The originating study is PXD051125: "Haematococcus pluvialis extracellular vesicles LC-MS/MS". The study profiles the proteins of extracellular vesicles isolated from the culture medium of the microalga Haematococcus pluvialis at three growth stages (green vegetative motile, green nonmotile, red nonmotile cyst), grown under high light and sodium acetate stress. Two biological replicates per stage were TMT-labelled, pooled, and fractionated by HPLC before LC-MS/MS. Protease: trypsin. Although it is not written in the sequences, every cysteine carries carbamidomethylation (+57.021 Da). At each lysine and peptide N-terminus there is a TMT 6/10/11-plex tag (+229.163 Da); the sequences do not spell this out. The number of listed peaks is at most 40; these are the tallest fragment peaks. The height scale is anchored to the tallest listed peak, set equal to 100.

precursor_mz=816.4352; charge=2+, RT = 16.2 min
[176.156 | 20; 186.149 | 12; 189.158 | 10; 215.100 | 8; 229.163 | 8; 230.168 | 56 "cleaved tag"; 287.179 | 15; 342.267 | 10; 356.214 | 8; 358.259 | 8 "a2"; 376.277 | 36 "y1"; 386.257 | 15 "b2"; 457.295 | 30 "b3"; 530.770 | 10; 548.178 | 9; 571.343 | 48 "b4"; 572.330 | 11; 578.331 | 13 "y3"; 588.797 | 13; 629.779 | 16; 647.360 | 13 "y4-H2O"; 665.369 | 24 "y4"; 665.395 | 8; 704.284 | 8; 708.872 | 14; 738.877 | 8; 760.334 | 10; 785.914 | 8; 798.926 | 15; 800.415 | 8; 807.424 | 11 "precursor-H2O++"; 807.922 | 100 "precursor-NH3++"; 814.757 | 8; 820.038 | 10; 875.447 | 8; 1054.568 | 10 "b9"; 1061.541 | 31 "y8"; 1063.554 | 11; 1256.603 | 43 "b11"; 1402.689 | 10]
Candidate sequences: {"GVANPNNASSDK": 0.99}
Calculated mass: 1630.8680 Da
Mass error: -7.5 ppm
Intensity explained: 61%
Bonds covered: 6 of 11
Stretches of unproven order: G1-V2, P5-A8, S10-D11